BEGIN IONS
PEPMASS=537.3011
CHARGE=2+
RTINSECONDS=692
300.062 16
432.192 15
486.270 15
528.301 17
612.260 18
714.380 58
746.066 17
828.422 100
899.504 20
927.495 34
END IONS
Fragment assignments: 486.27 (b4) | 714.38 (b6) | 828.42 (b7) | 927.50 (b8) | 528.30 (precursor-18(2+))
Call: LRSEIDNVK
Posterior probability: 75%
Could also be: none
Precursor neutral mass: 1072.588 Da

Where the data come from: The analysed material came from Mus musculus. The study identifies proteins bound to the Nanog promoter in mouse embryonic stem cells using CAPTURE, a pull-down of biotinylated dCas9 on chromatin. Chromatin from EB5 cells expressing a Nanog promoter-targeting guide RNA (gRNA2) was compared with chromatin from cells expressing a control guide RNA targeting a Gal4 binding sequence (gRNA4). Proteins found only with gRNA2 were taken as Nanog promoter binders. Sample conditions: strain: EB5 mouse embryonic stem cells expressing biotinylated dCas9; material: soluble chromatin; treatment: control guide RNA targeting Gal4 binding sequence (gRNA4); extract: streptavidin affinity purification, on-bead trypsin digestion. The digest was prepared with trypsin. Instrument: Q Exactive, HCD.